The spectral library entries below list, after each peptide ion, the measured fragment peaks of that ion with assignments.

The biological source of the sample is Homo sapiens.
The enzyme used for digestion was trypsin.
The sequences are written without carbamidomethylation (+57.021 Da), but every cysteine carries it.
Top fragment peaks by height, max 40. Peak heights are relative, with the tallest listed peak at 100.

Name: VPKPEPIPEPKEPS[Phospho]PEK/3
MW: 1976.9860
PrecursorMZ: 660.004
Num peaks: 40
324.686 22 b6++
325.224 11 b3+
367.734 10
373.209 17 y3+
401.201 10
422.295 9
436.228 11
496.228 10 y8++
542.809 10 b10++
543.865 9
561.967 35
594.316 12
594.626 28
594.665 10
595.325 15
600.772 12 y10-NH3++
606.859 9 b11++
606.866 11
609.281 15 y10++
609.773 20
627.313 52
627.328 11
627.342 100 p-H3PO4+++
627.687 9
627.981 12
628.020 30
633.344 10
637.262 16 y5+
671.879 27
729.871 12 y13-H3PO4++
761.456 29 b7+
784.296 10
806.421 9
827.391 34 y14++
827.891 51 y14++ iso1
842.462 10 y15-H3PO4++
842.958 22
891.444 27 y15++
893.471 15 y8-H3PO4+
987.560 19 b9+
Match confidence: 99%